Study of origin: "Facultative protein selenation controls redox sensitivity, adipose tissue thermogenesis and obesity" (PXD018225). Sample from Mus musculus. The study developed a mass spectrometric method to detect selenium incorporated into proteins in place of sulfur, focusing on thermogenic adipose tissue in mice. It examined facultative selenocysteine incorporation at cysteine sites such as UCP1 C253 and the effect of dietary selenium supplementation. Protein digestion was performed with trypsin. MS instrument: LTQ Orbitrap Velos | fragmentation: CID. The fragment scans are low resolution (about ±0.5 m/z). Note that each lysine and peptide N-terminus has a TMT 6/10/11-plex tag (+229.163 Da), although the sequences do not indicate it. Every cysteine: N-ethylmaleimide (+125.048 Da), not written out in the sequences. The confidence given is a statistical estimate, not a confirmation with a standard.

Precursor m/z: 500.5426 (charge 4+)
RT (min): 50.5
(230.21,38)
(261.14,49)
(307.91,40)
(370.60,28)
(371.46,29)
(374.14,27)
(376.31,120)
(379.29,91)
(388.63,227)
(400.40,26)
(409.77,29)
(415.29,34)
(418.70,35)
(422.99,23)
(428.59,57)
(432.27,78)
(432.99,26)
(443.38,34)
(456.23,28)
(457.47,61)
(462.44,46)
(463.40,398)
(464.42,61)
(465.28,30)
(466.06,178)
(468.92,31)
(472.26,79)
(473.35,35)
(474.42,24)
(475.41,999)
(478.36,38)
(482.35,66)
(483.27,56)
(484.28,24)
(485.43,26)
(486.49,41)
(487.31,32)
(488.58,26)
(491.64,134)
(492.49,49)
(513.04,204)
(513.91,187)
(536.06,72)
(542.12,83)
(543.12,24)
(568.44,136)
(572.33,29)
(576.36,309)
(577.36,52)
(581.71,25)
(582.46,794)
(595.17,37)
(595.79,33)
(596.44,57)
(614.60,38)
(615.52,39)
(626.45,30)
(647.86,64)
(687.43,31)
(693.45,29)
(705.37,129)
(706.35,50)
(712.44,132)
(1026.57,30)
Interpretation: LRDIEGLHMELSK, 0.99
Modified residues: only the fixed ones
Theoretical neutral mass: 1998.1338 Da
Error: +3.8 ppm
Matched intensity: 63%
Cleavages seen: 8 of 12
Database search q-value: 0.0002
Taxon: Mus musculus
Neutral mass: 1998.141 Da
Annotated peaks:
376.31 y_1
388.63 b_8 3+
463.40 y_2
464.42 y_2 isotope
475.41 b_10 3+
482.35 b_2-NH3
513.04 b_11 3+
542.12 b_12 3+
572.33 y_8 2+
576.36 y_3
577.36 y_3 isotope
582.46 b_8 2+
647.86 b_9 2+
687.43 y_4-H2O
693.45 y_10 2+
705.37 y_4
706.35 y_4 isotope
712.44 b_10 2+
1026.57 b_7